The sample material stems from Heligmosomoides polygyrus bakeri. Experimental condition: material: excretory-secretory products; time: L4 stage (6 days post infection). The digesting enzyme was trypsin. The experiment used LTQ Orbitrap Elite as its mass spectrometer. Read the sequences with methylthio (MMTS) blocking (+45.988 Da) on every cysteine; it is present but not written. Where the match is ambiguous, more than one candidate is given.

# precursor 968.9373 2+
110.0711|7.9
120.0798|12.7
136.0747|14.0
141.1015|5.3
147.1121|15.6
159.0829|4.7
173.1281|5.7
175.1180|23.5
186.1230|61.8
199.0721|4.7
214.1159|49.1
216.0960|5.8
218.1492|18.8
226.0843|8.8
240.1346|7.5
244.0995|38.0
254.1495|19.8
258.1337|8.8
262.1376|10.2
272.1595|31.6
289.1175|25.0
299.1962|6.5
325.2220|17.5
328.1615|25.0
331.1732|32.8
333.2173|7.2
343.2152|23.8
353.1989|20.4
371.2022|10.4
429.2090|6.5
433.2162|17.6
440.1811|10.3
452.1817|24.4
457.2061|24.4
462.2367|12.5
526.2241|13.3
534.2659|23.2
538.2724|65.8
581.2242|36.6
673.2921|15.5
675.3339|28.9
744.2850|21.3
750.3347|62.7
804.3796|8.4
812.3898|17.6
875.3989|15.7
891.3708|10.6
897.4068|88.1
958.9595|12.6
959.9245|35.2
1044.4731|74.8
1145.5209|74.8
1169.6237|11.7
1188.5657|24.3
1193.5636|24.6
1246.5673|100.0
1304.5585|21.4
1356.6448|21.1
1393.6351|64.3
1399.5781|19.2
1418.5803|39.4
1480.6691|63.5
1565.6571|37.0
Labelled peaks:
175.1180  y1
433.2162  y4
534.2659  y5
750.3347  y7
897.4068  y8
1044.4731  y9
1145.5209  y10
1246.5673  y11
1393.6351  y12
1480.6691  y13
214.1159  b2
328.1615  b3
457.2061  b4
440.1811  b4-NH3
526.2241  b5-H2O
673.2921  b6-H2O
875.3989  b8-H2O
186.1230  a2
429.2090  a4
959.9245  parent-H2O++
120.0798  imm F
Rank 1: NVNESFTTFFSETGNSR, probability 99%
Monoisotopic mass: 1935.8599 Da
Error: +0.1 ppm
Explained intensity: 52%
Backbone bonds with an ion: 12 of 16
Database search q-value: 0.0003
Source protein: Tubulin alpha chain (HPBE_LOCUS26153, A0A183GTY4)
Location: 44-60
Observed mass: 1935.860 Da
Residues the ladder does not order: N1-V2, S11-E12, G14-S16